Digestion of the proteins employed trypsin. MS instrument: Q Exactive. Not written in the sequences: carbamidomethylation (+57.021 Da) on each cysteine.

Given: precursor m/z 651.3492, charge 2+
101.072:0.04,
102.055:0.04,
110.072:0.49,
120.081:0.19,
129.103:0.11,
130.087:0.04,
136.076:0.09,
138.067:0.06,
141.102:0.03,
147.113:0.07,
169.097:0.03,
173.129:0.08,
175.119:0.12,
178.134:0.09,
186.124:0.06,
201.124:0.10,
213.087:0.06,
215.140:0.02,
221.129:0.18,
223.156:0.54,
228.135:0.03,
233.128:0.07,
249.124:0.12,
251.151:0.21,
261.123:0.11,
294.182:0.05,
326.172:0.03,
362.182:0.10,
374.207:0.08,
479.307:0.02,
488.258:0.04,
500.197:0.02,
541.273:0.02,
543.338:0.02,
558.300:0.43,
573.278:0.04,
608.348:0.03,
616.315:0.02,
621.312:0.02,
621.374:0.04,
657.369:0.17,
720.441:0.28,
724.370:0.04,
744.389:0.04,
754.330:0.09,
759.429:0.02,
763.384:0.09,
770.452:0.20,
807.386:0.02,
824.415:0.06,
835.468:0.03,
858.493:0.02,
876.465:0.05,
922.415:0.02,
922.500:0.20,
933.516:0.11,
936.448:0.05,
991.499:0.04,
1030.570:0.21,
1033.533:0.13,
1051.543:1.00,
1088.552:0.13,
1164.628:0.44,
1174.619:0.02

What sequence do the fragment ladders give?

For the precursor at m/z 651.3492 in charge state 2+, the neutral mass is 1300.684 Da.

With water plus a proton (19.018) as the starting point, the y ladder from the C-terminus reads:
y1 175.119: +156.101 = R
y ion 621.374: +446.255 = residues not identified by this step
y ion 720.441: +99.067 = V
y ion 835.468: +115.027 = D
y ion 922.500: +87.032 = S
y ion 1051.543: +129.043 = E
y ion 1164.628: +113.085 = L/I
From the end of the y ladder to the whole peptide (MH+): 137.06 = H

From these steps alone: HLESDV<446.255>R. Read L as L or I.

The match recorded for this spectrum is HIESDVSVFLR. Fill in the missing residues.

446.255 Da is SVFL, whose residues add up to 446.253.
The whole peptide comes to 1300.678 Da, against 1300.684 measured.

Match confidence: secure
Assigned peaks: 102.055 (immonium E) | 110.072 (immonium H) | 120.081 (immonium F) | 175.119 (y1) | 223.156 (a2) | 251.151 (b2) | 362.182 (b3-H2O) | 621.374 (y5) | 720.441 (y6) | 835.468 (y7) | 922.500 (y8) | 1033.533 (y9-H2O) | 1051.543 (y9) | 1164.628 (y10)